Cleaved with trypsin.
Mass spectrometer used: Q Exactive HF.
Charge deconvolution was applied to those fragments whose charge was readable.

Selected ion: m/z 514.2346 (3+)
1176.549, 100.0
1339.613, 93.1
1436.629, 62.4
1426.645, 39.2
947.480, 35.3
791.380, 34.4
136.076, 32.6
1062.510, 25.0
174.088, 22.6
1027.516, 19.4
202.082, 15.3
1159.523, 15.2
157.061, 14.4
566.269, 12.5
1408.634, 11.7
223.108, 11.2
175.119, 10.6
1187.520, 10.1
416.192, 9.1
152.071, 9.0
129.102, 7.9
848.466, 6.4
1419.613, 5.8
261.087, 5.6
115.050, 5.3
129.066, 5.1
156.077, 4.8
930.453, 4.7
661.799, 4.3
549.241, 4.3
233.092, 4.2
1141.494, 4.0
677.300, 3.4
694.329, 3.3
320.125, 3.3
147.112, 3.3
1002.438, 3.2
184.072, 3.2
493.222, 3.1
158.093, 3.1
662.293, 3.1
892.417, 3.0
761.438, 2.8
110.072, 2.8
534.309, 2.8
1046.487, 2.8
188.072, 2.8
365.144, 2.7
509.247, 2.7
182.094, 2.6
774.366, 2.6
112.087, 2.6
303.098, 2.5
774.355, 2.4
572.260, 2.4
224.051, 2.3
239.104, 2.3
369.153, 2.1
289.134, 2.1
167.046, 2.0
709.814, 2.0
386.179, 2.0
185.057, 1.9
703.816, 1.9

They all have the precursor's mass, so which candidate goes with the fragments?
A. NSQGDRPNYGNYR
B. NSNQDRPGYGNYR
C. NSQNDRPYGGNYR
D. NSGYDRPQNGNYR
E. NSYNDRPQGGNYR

Answer: E
Matched ions (b and y): 5 for A, 5 for B, 6 for C, 5 for D and 12 for E.

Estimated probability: 0.99
Identified fragments: 1176.549 -> y_10, 1339.613 -> y_11, 1426.645 -> y_12, 947.480 -> y_8, 791.380 -> y_7, 136.076 -> immonium Y, 1062.510 -> y_9, 174.088 -> a_2, 202.082 -> b_2, 1159.523 -> y_10-NH3, 566.269 -> y_5, 1408.634 -> y_12-H2O, 175.119 -> y_1, 115.050 -> int GG, 930.453 -> y_8-NH3, 661.799 -> y_11-NH3^2, 549.241 -> y_5-NH3, 677.300 -> y_6-NH3, 694.329 -> y_6, 184.072 -> b_2-H2O, 158.093 -> y_1-NH3, 365.144 -> b_3, 509.247 -> y_4, 112.087 -> immonium R-NH3, 774.355 -> y_7-NH3, 386.179 -> int NDR, 185.057 -> b_2-NH3